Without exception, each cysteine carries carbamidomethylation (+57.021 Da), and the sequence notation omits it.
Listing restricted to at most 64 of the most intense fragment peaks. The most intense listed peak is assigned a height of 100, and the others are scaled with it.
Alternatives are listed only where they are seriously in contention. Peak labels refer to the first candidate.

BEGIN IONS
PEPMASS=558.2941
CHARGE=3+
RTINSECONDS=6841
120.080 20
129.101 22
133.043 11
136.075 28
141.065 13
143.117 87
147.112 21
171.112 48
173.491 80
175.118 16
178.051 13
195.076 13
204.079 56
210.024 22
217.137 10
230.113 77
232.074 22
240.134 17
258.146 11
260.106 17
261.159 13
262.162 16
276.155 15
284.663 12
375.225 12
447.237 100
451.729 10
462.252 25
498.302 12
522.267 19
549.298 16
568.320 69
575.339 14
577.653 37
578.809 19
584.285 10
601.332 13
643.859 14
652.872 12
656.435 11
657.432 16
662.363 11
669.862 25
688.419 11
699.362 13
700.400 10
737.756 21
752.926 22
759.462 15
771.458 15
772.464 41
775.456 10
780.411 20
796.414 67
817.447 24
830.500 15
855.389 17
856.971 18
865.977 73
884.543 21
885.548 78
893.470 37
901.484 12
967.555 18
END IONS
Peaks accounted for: 175.118 -> y1 +R, 568.320 -> y5, 284.663 -> y5^2+, 699.362 -> y6 +M, 796.414 -> y7 +P, 893.470 -> y8 +P, 447.237 -> y8^2+, 171.112 -> b2 +AV, 780.411 -> b8, 276.155 -> y5-17^2+, 143.117 -> a2
Suggested sequence: AVQPVPGMPPMPQAPR
Estimated probability: 0.90
Molecular formula: C74H121N21O19S2; Precursor error: +0.9 ppm; Share of listed intensity explained: 29%; Backbone bonds with an ion: 6 of 15; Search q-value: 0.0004; Protein's organism: Mus musculus; Measured neutral mass: 1671.860 Da; Cleavage: one end was not made by the enzyme

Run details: Sample source (organism): Mus musculus. The peptides come from proteins digested with trypsin. How were the spectra acquired? On Orbitrap Fusion Lumos, using HCD.